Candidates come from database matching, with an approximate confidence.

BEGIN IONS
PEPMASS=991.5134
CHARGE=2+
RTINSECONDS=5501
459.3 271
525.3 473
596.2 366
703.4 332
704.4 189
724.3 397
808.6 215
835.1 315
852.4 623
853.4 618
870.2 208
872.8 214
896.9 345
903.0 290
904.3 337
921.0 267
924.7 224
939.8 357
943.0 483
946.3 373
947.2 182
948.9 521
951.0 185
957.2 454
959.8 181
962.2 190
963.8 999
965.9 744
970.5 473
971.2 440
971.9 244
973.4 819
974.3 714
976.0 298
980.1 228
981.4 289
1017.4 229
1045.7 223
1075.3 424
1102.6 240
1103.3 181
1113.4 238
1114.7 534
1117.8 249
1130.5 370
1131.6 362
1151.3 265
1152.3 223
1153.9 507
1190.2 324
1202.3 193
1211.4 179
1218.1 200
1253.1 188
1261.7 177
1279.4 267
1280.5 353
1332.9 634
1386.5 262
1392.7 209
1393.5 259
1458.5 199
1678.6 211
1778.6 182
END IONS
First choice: EALYLIQDAIQQAGYTGK [0.99]
Modified residues: none | Mass error: -1.7 ppm | Matched intensity: 25% | Precursor neutral mass: 1981.012 Da | Residues whose order the peaks leave open: E1-L3, Y4-L5, Q7-D8, G14-K18
Peak identities: b4-H2O at 459.3 | y5 at 525.3 | y6 at 596.2 | b6 at 703.4 | b6 isotope at 704.4 | y7 at 724.3 | y15++ at 835.1 | y8 at 852.4 | b8 at 946.3 | b8 isotope at 947.2 | b9 at 1017.4 | a10 at 1102.6 | b10-NH3 at 1113.4 | b10 at 1130.5 | y12 at 1279.4 | b12 at 1386.5 | y13 at 1392.7

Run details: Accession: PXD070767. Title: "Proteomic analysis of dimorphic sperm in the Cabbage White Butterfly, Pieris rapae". The sample is from Pieris rapae rapae. Sample conditions: health: wild-caught adult male. Enzymatic digestion was performed using trypsin. The instrument in this experiment was Orbitrap Fusion Lumos; ions were fragmented by CID. Fragment m/z values are accurate only to about 0.5.